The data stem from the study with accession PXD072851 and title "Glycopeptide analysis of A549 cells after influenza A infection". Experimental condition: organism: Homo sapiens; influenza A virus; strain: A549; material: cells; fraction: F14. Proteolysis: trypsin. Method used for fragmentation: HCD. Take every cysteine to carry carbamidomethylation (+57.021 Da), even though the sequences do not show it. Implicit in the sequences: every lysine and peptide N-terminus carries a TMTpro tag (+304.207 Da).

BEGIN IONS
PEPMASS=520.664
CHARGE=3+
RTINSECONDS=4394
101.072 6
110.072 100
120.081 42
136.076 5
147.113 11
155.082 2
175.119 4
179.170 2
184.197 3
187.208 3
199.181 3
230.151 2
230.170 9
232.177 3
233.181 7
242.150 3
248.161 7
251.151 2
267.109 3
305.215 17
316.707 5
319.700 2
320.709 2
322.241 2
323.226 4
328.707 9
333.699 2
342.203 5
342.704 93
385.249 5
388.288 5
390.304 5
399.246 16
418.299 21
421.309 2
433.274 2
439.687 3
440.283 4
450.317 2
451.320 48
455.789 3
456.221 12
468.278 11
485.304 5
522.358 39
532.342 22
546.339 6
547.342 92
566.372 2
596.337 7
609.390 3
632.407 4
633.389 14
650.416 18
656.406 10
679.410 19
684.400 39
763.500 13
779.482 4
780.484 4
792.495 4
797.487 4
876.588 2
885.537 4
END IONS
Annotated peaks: imm(Q) (101.07), imm(H) (110.07), int LQ (242.15), int HL (251.15), int EH (267.11), intact tag (305.22), b3-H2O++ (333.70), b3++ (342.70), a1 (390.30), b4++ (399.25), b1 (418.30), y1 (451.32), b5++ (455.79), y2 (522.36), b2 (547.34), y3-H2O (632.41), y3-NH3 (633.39), y3 (650.42), a3 (656.41), b3 (684.40), y4 (763.50), b4-H2O (779.48), b4 (797.49), y5 (876.59)
Possible peptides:
1. LEHLLQAK: 99%
Mods: only the fixed ones
Chemical formula: C59[13C]14H124N14[15N]4O18
Explained intensity: 69%
Source protein: Centrosomal protein of 131 kDa (CEP131, Q9UPN4)
Residues: 293-300